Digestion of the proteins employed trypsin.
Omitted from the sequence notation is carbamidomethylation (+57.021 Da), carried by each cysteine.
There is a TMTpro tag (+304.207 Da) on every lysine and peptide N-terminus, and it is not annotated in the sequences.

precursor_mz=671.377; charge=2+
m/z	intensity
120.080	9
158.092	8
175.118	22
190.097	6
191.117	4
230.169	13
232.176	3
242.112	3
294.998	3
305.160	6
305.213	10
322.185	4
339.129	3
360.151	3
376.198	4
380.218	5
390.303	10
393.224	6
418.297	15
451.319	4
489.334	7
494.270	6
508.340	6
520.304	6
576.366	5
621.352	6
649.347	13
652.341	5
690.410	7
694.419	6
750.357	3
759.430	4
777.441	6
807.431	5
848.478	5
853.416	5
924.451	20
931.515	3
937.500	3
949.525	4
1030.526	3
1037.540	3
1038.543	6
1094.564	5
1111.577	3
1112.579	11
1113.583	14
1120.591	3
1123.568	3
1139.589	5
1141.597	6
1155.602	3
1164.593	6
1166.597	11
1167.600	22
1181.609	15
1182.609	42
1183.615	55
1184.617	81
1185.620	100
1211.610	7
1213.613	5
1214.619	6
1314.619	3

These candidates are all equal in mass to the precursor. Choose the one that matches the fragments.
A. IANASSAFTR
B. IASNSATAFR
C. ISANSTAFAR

B, which is IASNSATAFR. Totals of matched b and y ions: 7 for A, 14 for B and 9 for C.

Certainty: 99%
Peak labels: 175.12 y_1 | 924.45 y_9 | 418.30 b_1 | 305.21 intact tag | 390.30 a_1 | 120.08 imm(F) | 158.09 y_1-NH3 | 690.41 b_4 | 489.33 b_2 | 305.16 y_2-NH3 | 777.44 b_5 | 393.22 y_3 | 494.27 y_4 | 576.37 b_3 | 853.42 y_8 | 652.34 y_6 | 848.48 b_6 | 759.43 b_5-H2O | 376.20 y_3-NH3 | 949.53 b_7 | 322.19 y_2 | 360.15 internal-ASNS | 931.52 b_7-H2O